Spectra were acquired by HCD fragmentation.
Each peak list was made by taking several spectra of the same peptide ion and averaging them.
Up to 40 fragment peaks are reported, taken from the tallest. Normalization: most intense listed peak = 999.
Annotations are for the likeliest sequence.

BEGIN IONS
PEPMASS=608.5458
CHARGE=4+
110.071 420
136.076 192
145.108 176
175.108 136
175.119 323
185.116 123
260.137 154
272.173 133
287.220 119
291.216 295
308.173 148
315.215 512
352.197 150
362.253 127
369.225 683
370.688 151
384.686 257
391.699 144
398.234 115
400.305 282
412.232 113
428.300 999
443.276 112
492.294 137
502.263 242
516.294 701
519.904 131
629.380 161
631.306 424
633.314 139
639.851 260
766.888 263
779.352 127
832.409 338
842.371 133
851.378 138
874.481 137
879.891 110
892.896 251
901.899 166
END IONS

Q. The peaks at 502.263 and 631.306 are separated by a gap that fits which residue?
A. The residue matching the gap of 129.043 is glutamate (E), residue mass 129.043.

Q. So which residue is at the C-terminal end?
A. That is arginine (R).

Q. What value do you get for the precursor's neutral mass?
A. 2430.154 Da, obtained as 4 × (m/z − 1.00728).

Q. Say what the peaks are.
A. y1 +R (175.119), y2 +P (272.173), y3 +P (369.225), y3++ (185.116), y4 +F (516.294), y5 +I (629.380), y8 +GST (874.481), y13++ (766.888), y14++ +M (832.409), b1 +[iTRAQ4plex]-D (260.137), b3 +LE (502.263), b4 +E (631.306), b5++ +H (384.686), b11++ (779.352), b11+++ (519.904), b13++ +GS (851.378), b14++ +T (901.899), y3-NH3 (352.197), b13-H2O++ (842.371), b14-H2O++ (892.896), imm(H) (110.071), tag ion (145.108)

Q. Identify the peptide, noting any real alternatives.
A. [iTRAQ4plex]-DLEEHMC[Carbamidomethyl]NRIDGSTIFPPR
How sure: confident

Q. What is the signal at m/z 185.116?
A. The ion observed at m/z 185.116 is y3++. It represents the last 3 residues (PPR), charge 2+.

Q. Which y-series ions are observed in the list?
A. y1, y2, y3, y4, y5, y8, y13 and y14.

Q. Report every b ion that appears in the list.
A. b1, b3, b4, b5, b11, b13 and b14.